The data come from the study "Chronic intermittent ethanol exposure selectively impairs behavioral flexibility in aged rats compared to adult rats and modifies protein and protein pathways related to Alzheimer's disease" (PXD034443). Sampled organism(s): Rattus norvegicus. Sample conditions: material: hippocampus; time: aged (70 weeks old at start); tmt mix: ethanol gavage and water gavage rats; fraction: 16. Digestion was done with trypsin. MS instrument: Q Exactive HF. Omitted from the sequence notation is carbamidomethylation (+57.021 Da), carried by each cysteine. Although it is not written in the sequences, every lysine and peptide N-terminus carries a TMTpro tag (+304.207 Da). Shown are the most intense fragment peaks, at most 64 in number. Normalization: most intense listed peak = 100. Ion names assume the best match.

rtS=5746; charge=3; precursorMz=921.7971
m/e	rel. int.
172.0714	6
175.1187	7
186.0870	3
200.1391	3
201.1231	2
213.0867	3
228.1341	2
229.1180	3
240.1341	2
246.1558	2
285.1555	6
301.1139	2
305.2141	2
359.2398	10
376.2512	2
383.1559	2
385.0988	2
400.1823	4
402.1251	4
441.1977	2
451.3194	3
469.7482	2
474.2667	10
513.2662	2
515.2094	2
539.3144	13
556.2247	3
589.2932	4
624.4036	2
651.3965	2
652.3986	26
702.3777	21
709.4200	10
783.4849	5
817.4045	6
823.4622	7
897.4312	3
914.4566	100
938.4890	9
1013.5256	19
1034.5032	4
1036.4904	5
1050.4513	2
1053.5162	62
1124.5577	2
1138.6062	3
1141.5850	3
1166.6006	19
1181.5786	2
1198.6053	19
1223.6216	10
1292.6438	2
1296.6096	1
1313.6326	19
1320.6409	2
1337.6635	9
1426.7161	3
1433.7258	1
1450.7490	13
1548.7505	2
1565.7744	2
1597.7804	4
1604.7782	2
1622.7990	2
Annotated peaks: 175.1187 y1 +R, 246.1558 y2 +A, 359.2398 y3 +L, 474.2667 y4 +D, 589.2932 y5 +D, 702.3777 y6 +L, 817.4045 y7 +D, 914.4566 y8 +P, 1013.5256 y9 +V, 1141.5850 y10 +Q, 1198.6053 y11 +G, 1313.6326 y12 +D, 1426.7161 y13 +L, 1597.7804 y15 +GN, 539.3144 b2 +SF, 652.3986 b3 +L, 709.4200 b4 +G, 823.4622 b5 +N, 938.4890 b6 +D, 1053.5162 b7 +D, 1166.6006 b8 +I, 1223.6216 b9 +G, 1337.6635 b10 +N, 1450.7490 b11 +L, 1565.7744 b12 +D, 1622.7990 b13 +G, 897.4312 y8-17, 1124.5577 y10-17, 1181.5786 y11-17, 1296.6096 y12-17, 1036.4904 b7-17, 1320.6409 b10-17, 1433.7258 b11-17, 1548.7505 b12-17, 1604.7782 b13-18, 624.4036 a3, 1138.6062 a8, 172.0714 int(GN), 186.0870 int(GQ), 200.1391 int(NL-28), 201.1231 int(DI-28), 213.0867 int(PD), 228.1341 int(NL), 229.1180 int(DI), 285.1555 int(LGN), 301.1139 int(DGQ), 400.1823 int(LGND), 402.1251 int(GNDD), 441.1977 int(PDLD), 556.2247 int(PDLDD), 305.2141 intact tag
ID: SFLGNDDIGNLDGQVPDLDDLAR
Probability correct: 0.99
Mods: only the fixed ones | Chemical formula: C112[13C]7H188N30[15N]2O43 | Monoisotopic mass: 2762.3684 Da | Share of listed intensity explained: 94% | Bonds covered: 21 of 22 | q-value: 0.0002 | Measured neutral mass: 2762.369 Da | Order not shown by the fragments: S1-F2